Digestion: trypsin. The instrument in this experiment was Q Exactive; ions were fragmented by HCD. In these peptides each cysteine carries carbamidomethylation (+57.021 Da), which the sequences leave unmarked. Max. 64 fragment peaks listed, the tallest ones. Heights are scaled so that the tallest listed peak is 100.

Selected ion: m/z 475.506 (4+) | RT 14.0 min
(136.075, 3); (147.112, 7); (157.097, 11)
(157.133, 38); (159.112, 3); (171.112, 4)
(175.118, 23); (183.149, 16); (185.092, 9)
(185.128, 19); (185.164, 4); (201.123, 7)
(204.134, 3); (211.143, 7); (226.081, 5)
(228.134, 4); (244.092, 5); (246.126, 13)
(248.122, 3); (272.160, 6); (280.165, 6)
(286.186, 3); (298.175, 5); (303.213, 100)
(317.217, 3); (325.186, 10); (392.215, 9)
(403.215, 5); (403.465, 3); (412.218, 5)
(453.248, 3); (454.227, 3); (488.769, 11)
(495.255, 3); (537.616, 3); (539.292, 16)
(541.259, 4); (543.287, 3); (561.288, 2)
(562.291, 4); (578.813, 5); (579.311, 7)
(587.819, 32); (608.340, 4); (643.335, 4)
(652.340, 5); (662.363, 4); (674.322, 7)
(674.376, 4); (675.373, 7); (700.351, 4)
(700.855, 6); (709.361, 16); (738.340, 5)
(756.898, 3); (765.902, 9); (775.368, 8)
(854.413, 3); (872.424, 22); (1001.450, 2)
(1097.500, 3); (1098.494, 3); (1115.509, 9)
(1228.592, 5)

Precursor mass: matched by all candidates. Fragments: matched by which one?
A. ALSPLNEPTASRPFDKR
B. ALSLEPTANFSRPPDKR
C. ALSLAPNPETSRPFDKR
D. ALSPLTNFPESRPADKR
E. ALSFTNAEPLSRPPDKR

A, sequence ALSPLNEPTASRPFDKR. Totals of matched b and y ions: 14 for A, 5 for B, 7 for C, 7 for D and 5 for E.

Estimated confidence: 99%
Annotation: [(175.118, "y1"), (303.213, "y2"), (662.363, "y5"), (453.248, "y7 2+"), (488.769, "y8 2+"), (539.292, "y9 2+"), (587.819, "y10 2+"), (392.215, "y10 3+"), (652.340, "y11 2+"), (709.361, "y12 2+"), (765.902, "y13 2+"), (543.287, "y14 3+"), (185.128, "b2"), (272.160, "b3"), (286.186, "y2-NH3"), (578.813, "y10-H2O 2+"), (643.335, "y11-H2O 2+"), (700.351, "y12-H2O 2+"), (756.898, "y13-H2O 2+"), (579.311, "b6-NH3"), (157.133, "a2"), (157.097, "internal SP-CO"), (183.149, "internal PL-CO"), (185.092, "internal SP"), (201.123, "internal LS"), (211.143, "internal PL"), (226.081, "internal NE-H2O"), (228.134, "internal LN"), (244.092, "internal NE"), (280.165, "internal LSP-H2O"), (298.175, "internal LSP"), (325.186, "internal PLN"), (412.218, "internal SPLN"), (454.227, "internal PLNE"), (700.855, "y12-H2O 2+ M+1")]